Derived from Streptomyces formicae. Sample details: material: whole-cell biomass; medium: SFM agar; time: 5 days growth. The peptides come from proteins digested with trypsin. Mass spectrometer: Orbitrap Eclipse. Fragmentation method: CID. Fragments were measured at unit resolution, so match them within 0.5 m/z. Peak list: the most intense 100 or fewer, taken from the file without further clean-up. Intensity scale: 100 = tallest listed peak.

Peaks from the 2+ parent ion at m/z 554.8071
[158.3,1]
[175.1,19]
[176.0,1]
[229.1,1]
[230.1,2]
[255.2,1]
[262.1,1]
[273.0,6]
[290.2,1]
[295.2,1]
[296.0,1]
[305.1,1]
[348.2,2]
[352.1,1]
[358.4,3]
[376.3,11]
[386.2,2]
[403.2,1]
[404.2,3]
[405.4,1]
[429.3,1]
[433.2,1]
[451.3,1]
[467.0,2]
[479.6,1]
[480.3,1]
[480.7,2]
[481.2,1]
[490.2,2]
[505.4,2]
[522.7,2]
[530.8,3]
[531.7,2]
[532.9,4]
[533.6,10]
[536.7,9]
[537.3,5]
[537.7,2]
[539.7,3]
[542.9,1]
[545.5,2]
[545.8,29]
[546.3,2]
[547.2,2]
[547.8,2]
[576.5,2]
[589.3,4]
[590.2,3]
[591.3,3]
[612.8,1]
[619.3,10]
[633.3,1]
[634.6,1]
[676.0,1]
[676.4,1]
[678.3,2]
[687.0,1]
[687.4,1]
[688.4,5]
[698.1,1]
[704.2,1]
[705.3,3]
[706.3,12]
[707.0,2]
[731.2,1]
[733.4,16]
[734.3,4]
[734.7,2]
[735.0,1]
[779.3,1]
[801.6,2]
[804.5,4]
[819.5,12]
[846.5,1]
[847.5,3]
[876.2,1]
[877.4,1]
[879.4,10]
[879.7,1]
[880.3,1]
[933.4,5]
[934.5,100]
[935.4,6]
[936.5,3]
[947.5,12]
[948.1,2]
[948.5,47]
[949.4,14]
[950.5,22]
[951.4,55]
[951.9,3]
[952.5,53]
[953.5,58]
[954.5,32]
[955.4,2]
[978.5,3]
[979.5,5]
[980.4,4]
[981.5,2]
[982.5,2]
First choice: (+304.21)-AGWSLDR, almost certain
Mods: a TMTpro tag on the N-terminus; Elemental formula: C43[13C]7H78N12[15N]2O14; Intensity explained: 34%; Bond coverage: 5 of 6; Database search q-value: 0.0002; Source protein: Phosphoribosylformylglycinamidine cyclo-ligase (purM, A0A291QBQ2); Protein positions: 209-215; Neutral mass: 1107.600 Da; Residues whose order the peaks leave open: G2-W3
Fragment ions: y1 (175.1), y2-NH3 (273.0), b1 (376.3), y3-NH3 (386.2), y4 (490.2), precursor-H2O²⁺ (545.8), b3 (619.3), b4-H2O (688.4), b4 (706.3), y6 (733.4), y6 M+1 (734.3), b5 (819.5), b6 (934.5), b6 M+1 (935.4)